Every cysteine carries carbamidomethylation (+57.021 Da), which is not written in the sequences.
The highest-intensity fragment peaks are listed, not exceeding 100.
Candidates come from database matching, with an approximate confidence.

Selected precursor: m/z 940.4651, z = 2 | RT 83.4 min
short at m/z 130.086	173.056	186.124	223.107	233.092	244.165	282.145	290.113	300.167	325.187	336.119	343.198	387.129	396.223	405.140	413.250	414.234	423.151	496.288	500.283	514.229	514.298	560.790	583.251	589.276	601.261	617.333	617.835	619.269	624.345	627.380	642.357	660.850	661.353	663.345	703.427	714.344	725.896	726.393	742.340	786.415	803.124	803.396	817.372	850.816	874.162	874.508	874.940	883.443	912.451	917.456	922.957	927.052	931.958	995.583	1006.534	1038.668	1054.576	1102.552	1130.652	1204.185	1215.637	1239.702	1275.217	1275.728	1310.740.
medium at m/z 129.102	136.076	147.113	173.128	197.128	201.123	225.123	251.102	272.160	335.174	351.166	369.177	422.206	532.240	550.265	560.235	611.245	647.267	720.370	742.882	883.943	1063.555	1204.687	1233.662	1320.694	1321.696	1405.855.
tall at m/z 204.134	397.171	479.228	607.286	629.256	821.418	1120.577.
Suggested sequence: [Gln->pyro-Glu]-QIGDYSLGK[GG]TLGAGSMGK (almost certain, 99%)
PTMs: cyclisation to pyroglutamate on the N-terminus and a diglycine remnant of ubiquitin on K9
Molecular formula: C80H130N22O28S
Bonds covered: 16 of 17
Observed mass: 1878.916 Da
Stretches of unproven order: Q1-I2
Peak assignments: 147.113 -> y1 | 204.134 -> y2 | 335.174 -> y3 | 422.206 -> y4 | 479.228 -> y5 | 550.265 -> y6 | 607.286 -> y7 | 720.370 -> y8 | 821.418 -> y9 | 1063.555 -> y10 | 1120.577 -> y11 | 560.790 -> y11^2 | 1233.662 -> y12 | 617.333 -> y12^2 | 1320.694 -> y13 | 660.850 -> y13^2 | 225.123 -> b2 | 282.145 -> b3 | 397.171 -> b4 | 560.235 -> b5 | 647.267 -> b6 | 817.372 -> b8 | 129.102 -> y1-H2O | 130.086 -> y1-NH3 | 186.124 -> y2-H2O | 589.276 -> y7-H2O | 629.256 -> b6-H2O | 742.340 -> b7-H2O | 197.128 -> a2 | 369.177 -> a4 | 532.240 -> a5 | 619.269 -> a6 | 931.958 -> parent-NH3^2 | 173.056 -> int GD | 173.128 -> int SL-CO | 201.123 -> int SL | 223.107 -> int YS-CO | 233.092 -> int YS-H2O | 251.102 -> int YS | 272.160 -> int TLG | 300.167 -> int GK[GG] | 336.119 -> int GDY | 343.198 -> int TLGA | 413.250 -> int LGK[GG] | 423.151 -> int GDYS | 500.283 -> int SLGK[GG] | 514.298 -> int LGK[GG]T | 136.076 -> immonium Y | 617.835 -> y12^2 iso1 | 661.353 -> y13^2 iso1 | 1321.696 -> y13 iso1

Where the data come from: Sample species: Phaffia rhodozyma. Experimental condition: strain: CBS 6938; material: cells; time: 12 h culture; extract: K-ε-GG ubiquitin remnant peptide enrichment. Digestion enzyme: trypsin. Instrument and fragmentation method: Q Exactive HF-X, HCD.